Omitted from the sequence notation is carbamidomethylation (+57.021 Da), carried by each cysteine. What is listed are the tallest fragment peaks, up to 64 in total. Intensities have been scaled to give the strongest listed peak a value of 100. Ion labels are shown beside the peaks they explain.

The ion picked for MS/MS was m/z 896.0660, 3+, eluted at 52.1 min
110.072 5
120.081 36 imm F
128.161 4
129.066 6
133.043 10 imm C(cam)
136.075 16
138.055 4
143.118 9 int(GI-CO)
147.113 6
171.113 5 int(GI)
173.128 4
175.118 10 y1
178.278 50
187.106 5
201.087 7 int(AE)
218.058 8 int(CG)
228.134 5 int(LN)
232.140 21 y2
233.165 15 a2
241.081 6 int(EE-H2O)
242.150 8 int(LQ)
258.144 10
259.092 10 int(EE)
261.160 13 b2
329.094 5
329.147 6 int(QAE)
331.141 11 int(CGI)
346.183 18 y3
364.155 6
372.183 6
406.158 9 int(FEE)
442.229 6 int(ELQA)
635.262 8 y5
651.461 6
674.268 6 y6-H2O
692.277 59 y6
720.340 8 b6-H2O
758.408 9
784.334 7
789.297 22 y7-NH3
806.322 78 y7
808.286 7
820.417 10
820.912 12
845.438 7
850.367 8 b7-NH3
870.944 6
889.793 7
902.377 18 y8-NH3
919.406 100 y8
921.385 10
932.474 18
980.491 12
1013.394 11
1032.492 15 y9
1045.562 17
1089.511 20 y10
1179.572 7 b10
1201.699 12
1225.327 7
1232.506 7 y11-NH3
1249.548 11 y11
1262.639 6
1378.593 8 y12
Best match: FLNSFEELQAEECGILNGCENGR [almost certain]
Mods: only the fixed ones
Molecular formula: C112H172N32O41S2
Monoisotopic mass: 2685.1799 Da
Precursor error: -1.4 ppm
Intensity explained: 67%
Backbone bonds with an ion: 13 of 22
Source protein: Latent-transforming growth factor beta-binding protein 1 (LTBP1, Q14766)
Protein's organism: Homo sapiens
Neutral mass: 2685.176 Da
Residues whose order the peaks leave open: F1-L2, N3-A10, C19-E20

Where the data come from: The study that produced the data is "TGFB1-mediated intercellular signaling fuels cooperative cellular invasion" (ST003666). The sample was obtained from Homo sapiens. Recorded for this sample: material: conditioned medium; strain: follower subpopulation. Cleavage enzyme: trypsin. Fragmentation: HCD; instrument: Thermo Orbitrap Fusion Lumos Tribrid.